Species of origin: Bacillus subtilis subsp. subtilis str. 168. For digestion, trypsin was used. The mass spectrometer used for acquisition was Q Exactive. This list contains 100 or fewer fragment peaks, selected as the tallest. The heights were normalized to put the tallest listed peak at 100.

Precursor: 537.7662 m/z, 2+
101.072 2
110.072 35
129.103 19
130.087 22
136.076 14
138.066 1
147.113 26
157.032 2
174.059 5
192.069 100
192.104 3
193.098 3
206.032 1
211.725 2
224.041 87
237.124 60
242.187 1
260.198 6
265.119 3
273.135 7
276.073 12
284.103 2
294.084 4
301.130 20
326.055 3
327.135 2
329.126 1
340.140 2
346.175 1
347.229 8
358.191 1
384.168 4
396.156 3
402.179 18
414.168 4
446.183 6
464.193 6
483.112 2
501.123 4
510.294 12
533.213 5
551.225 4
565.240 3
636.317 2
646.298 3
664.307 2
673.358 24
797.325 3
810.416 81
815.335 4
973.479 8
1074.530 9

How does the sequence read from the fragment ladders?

Precursor neutral mass is 1073.518 Da (m/z 537.7662, charge state 2+).

y ladder as read from the C-terminus, with water plus a proton (19.018) as the base:
y1 147.113: +128.095 = K
y2 260.198: +113.085 = L/I
y3 347.229: +87.031 = S
y4 510.294: +163.065 = Y
y5 673.358: +163.064 = Y
y6 810.416: +137.058 = H
y7 973.479: +163.063 = Y
Subtracting the last y ion from MH+: 101.05 = T

In the b series, reading runs from the N-terminus and begins at a proton (1.007):
b2 265.119: +264.112 = a gap that could be T + Y
b3 402.179: +137.060 = H
b4 565.240: +163.061 = Y
b6 815.335: +250.095 = a gap that could be C + F, or S + Y
Subtract the last b ion from the whole peptide (MH+, less water): 241.18 = a gap that could be K + L/I

Match = TYHYYSLK, mass (calc.) = 1073.518 Da. Caveat: nothing in these steps tells L from I.

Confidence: secure, 99%
What each peak is:
immonium H	110.072
y1-H2O	129.103
y1-NH3	130.087
immonium Y	136.076
y1	147.113
a2	237.124
y2-H2O	242.187
y2	260.198
b2	265.119
internal YH-CO	273.135
internal YH	301.130
internal YY	327.135
y3	347.229
b3-H2O	384.168
internal YYS-H2O	396.156
b3	402.179
internal YYS	414.168
internal YHY	464.193
y4	510.294
internal HYYS	551.225
b4	565.240
y5	673.358
b6-H2O	797.325
y6	810.416
b6	815.335
y7	973.479
prec	1074.530